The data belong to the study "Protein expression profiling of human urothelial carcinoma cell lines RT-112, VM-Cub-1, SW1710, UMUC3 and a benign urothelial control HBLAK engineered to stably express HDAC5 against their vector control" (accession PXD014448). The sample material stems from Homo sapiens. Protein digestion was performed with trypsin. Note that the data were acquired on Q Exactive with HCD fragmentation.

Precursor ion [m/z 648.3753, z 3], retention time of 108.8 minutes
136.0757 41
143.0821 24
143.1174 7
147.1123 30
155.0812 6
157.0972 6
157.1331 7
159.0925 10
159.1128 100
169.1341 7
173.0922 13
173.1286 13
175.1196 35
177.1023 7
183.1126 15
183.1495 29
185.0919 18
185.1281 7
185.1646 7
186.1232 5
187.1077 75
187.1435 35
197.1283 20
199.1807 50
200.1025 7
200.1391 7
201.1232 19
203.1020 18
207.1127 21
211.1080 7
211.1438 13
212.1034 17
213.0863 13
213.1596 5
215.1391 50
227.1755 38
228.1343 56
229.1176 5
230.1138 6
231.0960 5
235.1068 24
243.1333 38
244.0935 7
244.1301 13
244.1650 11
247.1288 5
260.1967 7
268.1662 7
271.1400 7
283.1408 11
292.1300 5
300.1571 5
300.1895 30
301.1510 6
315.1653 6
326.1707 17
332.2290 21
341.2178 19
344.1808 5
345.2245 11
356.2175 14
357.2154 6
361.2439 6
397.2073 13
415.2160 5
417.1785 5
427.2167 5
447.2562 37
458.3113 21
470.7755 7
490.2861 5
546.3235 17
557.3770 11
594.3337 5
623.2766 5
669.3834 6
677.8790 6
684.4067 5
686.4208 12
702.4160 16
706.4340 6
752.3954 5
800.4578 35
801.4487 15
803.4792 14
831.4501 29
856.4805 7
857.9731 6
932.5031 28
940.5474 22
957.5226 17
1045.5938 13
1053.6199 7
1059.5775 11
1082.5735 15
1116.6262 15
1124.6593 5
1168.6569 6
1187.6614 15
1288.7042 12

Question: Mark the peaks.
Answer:
147.1123 → y1
332.2290 → y3
447.2562 → y4
546.3235 → y5
702.4160 → y7
831.4501 → y8
932.5031 → y9
1045.5938 → y10
1116.6262 → y11
1187.6614 → y12
594.3337 → y12^2+
1288.7042 → y13
187.1077 → b2
300.1895 → b3
159.1128 → a2
244.1301 → internal TAA
301.1510 → internal N[+0.9840]GK
326.1707 → internal ELT-H2O
344.1808 → internal ELT
356.2175 → internal LLE
357.2154 → internal LTAA
415.2160 → internal ELTA

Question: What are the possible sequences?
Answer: SVLLELTAALTEGVVN[+0.9840]GKK
Confidence: very high, 99%
Could also be: none found

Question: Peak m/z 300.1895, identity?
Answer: It is b3 at m/z 300.1895: the first 3 residues (SVL), charge 1+.

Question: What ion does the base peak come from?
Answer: Ion: a2. m/z: 159.1128. Corresponds to the first 2 residues (SV), charge 1+, minus CO.